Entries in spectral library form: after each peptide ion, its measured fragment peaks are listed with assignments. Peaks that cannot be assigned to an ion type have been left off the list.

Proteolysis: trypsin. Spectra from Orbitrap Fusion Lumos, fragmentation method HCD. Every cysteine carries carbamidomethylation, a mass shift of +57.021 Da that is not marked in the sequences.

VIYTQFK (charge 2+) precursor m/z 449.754
	101.071: 10 <imm(Q)>
	120.080: 36 <imm(F)>
	129.102: 65 <y1-H2O+>
	130.086: 23 <y1-NH3+>
	136.075: 35 <imm(Y)>
	147.112: 37 <y1+>
	185.164: 100 <a2+>
	213.159: 26 <b2+>
	294.181: 11 <y2+>
	523.287: 19 <y4+>
	686.348: 62 <y5+>
	799.433: 19 <y6+>
Posterior probability: 98%